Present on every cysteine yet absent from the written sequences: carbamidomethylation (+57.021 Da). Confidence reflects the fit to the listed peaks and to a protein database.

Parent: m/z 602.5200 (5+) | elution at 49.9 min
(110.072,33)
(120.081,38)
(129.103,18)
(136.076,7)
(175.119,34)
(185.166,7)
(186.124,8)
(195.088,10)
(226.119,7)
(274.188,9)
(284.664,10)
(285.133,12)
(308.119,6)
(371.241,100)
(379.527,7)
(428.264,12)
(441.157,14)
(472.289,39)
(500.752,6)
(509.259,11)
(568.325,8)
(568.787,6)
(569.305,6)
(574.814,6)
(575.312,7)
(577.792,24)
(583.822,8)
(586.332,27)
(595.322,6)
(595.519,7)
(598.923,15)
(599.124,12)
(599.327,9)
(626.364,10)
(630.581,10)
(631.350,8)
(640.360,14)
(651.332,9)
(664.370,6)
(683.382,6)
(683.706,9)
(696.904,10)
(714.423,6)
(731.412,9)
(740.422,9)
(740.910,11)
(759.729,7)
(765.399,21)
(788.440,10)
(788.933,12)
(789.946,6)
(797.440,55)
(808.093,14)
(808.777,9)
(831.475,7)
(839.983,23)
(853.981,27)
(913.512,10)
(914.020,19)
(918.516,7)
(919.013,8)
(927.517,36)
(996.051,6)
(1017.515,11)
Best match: EGERPSLRLQLLSNLFHGMDKNTPVR at M+1
How sure: 0.90
Modified residues: none; Molecular formula: C130H215N41O39S; Explained intensity: 79%; Backbone bonds with an ion: 16 of 25; Protein's organism: Homo sapiens; Residues whose order the peaks leave open: E1-P5, S6-Q10, M19-D20
Peaks accounted for:
H immonium	110.07
F immonium	120.08
y1	175.12
y3(2+)	186.12
internal HG	195.09
y2	274.19
y5-H2O(2+)	284.66
b5(2+)	285.13
y3	371.24
internal HGMD	441.16
y4	472.29
y9-NH3(2+)	500.75
y9(2+)	509.26
y5-H2O	568.33
y10-H2O(2+)	568.79
y5-NH3	569.31
b10-H2O(2+)	574.81
b10-NH3(2+)	575.31
y10(2+)	577.79
b10(2+)	583.82
y5	586.33
precursor-NH3(5+)	598.92
precursor-NH3(5+) isotope	599.12
precursor-NH3(5+) 2nd isotope	599.33
b11-H2O(2+)	631.35
b11(2+)	640.36
y11(2+)	651.33
b17(3+)	664.37
b18(3+)	683.38
b12(2+)	696.90
y6	714.42
b13-H2O(2+)	731.41
b13(2+)	740.42
b20(3+)	765.40
b14-H2O(2+)	788.44
b14-NH3(2+)	788.93
b14(2+)	797.44
b21(3+)	808.09
b15(2+)	853.98
b16-H2O(2+)	918.52
b16-NH3(2+)	919.01
b16(2+)	927.52
b17(2+)	996.05
y9	1017.52

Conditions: Organism: Homo sapiens. Enzymatic digestion was performed using trypsin. For these spectra the fragmentation method was HCD.